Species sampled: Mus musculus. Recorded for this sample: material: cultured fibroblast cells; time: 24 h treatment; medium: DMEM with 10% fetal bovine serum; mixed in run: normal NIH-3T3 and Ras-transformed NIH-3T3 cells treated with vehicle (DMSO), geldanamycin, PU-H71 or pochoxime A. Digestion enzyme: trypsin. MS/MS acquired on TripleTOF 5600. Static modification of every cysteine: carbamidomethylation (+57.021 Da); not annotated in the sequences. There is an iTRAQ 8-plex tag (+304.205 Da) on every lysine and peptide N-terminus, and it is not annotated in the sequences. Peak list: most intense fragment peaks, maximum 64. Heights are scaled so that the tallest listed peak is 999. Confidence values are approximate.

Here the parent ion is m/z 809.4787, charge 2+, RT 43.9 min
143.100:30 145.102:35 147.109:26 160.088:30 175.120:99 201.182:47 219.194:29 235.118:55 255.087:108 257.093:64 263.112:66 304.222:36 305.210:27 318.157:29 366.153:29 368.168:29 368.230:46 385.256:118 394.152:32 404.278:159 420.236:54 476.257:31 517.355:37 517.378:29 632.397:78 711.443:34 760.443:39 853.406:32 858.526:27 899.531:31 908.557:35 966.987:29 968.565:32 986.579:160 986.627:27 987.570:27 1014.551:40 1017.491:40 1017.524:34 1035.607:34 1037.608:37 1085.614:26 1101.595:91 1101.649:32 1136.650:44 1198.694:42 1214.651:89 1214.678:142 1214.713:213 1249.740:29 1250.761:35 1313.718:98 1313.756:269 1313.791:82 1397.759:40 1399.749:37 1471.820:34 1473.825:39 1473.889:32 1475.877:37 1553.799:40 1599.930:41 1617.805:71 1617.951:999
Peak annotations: 175.120 -> y1 +R, 385.256 -> y3 +PL, 711.443 -> y6 +QVV, 858.526 -> y7 +F, 986.579 -> y8 +Q, 1101.595 -> y9 +D, 1214.678 -> y10 +L, 404.278 -> b1 +V, 517.355 -> b2 +L, 632.397 -> b3 +D, 760.443 -> b4 +Q, 368.230 -> y3-NH3, 1313.756 -> b9-NH3, 1617.951 -> precursor, 305.210 -> intact tag
Best candidate: VLDQFQVVPLR
Confidence in the match: confident, 99%
Other contenders: n/a
Modifications: only the fixed ones
Molecular formula: C68[13C]7H124N19[15N]O19
Mass error: -7.9 ppm
Protein match: VPS10 domain-containing receptor SorCS2 (Sorcs2, Q9EPR5)
Protein positions: 955-965
Organism: Mus musculus
Observed mass: 1616.943 Da